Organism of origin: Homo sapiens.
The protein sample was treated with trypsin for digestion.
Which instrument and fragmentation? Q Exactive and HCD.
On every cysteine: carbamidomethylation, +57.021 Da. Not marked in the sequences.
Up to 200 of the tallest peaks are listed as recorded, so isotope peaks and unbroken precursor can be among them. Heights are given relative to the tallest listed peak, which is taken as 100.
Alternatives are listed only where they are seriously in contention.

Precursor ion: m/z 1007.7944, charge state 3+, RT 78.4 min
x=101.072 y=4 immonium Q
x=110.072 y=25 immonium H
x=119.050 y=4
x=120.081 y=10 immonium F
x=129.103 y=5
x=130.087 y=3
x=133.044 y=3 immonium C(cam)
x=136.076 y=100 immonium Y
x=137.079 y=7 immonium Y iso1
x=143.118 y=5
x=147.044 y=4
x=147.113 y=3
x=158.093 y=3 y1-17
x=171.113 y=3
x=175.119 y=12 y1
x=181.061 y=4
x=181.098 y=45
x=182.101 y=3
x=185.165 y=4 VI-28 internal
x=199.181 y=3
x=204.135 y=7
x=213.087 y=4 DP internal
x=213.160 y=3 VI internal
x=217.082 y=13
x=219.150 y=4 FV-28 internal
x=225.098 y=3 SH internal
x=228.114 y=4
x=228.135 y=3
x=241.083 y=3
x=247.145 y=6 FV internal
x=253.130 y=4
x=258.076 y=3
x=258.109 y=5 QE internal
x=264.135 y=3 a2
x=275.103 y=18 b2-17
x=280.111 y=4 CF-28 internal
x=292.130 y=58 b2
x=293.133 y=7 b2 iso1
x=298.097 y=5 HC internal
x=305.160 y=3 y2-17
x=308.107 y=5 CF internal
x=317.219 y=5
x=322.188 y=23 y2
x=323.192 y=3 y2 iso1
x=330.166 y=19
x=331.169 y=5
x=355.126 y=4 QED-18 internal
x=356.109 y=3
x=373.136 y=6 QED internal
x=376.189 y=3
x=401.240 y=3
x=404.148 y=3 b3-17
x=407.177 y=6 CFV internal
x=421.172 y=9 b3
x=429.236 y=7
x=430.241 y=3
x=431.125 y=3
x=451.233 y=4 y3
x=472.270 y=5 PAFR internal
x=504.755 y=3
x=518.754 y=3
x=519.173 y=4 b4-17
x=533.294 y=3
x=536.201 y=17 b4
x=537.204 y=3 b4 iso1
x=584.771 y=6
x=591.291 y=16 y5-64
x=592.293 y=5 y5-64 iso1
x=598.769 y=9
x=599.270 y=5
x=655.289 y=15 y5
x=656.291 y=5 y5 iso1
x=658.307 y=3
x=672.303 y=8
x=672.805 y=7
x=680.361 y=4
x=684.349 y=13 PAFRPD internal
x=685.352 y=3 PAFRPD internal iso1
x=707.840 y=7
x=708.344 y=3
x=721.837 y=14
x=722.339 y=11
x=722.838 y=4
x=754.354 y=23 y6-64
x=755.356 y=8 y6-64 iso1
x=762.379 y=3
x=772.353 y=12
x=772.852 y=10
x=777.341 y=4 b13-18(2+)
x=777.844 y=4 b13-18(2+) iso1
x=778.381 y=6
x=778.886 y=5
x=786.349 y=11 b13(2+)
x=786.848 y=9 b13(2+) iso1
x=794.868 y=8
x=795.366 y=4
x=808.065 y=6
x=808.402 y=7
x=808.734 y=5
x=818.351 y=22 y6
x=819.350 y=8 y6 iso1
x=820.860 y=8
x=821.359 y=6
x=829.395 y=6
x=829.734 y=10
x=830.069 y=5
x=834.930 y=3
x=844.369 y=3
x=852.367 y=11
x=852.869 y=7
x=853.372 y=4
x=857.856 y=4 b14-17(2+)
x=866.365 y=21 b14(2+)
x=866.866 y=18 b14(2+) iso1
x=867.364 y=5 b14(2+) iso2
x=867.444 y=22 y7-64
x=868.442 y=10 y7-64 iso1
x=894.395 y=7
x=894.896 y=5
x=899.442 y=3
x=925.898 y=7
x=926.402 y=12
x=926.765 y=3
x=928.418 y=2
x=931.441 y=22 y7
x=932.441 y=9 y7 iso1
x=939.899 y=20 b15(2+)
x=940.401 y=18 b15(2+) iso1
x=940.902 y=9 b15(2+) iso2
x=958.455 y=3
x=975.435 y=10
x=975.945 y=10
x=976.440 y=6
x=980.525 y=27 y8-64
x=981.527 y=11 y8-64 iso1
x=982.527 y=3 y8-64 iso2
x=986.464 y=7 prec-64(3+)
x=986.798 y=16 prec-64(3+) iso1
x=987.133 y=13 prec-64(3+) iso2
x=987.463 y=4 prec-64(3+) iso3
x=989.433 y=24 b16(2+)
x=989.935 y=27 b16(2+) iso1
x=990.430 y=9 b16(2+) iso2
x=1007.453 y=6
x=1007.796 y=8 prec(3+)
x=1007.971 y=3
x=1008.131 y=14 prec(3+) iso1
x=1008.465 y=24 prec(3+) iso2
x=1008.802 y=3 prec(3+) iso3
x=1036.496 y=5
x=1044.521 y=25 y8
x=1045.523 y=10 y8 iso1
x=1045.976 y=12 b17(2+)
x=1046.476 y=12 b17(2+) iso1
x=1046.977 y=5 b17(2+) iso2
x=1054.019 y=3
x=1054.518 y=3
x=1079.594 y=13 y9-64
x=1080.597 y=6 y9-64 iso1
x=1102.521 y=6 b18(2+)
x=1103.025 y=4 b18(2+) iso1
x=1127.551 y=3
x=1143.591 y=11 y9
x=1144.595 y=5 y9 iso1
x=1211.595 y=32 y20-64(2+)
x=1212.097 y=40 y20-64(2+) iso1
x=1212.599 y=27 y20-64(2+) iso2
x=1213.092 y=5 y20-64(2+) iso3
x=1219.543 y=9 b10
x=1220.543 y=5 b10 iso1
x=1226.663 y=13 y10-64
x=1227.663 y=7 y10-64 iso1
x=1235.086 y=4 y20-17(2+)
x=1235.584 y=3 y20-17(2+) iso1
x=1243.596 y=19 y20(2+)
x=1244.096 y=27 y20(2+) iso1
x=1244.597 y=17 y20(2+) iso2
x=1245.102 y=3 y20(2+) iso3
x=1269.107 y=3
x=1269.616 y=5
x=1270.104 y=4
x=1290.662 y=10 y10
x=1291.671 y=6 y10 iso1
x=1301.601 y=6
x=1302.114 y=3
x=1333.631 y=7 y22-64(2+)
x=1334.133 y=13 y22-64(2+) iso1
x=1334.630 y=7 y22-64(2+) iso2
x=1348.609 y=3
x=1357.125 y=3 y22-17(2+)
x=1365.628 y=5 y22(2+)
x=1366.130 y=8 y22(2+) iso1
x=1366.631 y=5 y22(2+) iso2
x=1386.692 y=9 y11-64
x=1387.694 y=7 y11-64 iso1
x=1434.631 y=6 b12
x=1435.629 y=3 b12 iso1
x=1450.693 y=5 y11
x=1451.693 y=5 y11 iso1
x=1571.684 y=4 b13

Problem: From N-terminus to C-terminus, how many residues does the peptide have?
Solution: 24 residues.

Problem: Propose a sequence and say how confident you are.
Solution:
- YQEDPAFRPDQSHCFVILYGM(+15.99)EFR [secure, 99%]